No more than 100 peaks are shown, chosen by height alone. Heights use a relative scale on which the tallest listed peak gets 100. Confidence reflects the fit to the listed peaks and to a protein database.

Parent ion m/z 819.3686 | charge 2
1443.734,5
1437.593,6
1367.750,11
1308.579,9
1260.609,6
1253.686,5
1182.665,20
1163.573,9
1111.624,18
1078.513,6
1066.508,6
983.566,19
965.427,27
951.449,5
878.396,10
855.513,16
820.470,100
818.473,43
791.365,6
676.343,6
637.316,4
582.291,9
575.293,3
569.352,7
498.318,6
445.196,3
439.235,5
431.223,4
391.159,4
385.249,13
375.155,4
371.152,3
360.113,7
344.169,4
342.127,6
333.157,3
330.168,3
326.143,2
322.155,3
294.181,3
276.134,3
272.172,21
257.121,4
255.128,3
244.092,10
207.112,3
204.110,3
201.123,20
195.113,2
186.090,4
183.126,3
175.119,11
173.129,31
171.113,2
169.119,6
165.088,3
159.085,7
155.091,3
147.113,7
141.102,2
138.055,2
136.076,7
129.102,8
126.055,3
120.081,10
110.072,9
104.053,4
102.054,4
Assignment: SLEDDLSSDTSGHFK, 0.99
Mass error: +0.6 ppm
Share of listed intensity explained: 28%
Backbone bonds with an ion: 11 of 14
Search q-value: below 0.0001
Neutral mass: 1636.723 Da
Marked peaks:
102.054 → imm. E
110.072 → imm. H
120.081 → imm. F
129.102 → y1-H2O
147.113 → y1
173.129 → a2
201.123 → b2
294.181 → y2
330.168 → b3
445.196 → b4
575.293 → y5
676.343 → y6
791.365 → y7
878.396 → y8
965.427 → y9
1078.513 → y10
1308.579 → y12
1437.593 → y13
Likely also present: SALGGAAQQSQAALLPR (2+, m/z 819.95): y1 175.119, y2 272.172, y9 983.566, y10 1111.624, y11 1182.665, y12 1253.686

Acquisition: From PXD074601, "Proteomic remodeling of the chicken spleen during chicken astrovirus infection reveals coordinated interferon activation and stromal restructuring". The sample was prepared from Gallus gallus. Spleen homogenized in SDS buffer, FASP digestion with trypsin/LysC after TCEP reduction and MMTS alkylation; nanoAcquity UPLC RP-18 160 min gradient, Q Exactive, data-dependent top-12 MS/MS, label-free quantification. The sample: strain: specific-pathogen-free White Leghorn; material: spleen; time: 4 days post-infection. For digestion, trypsin was used. Measurements were performed with Q Exactive as the instrument.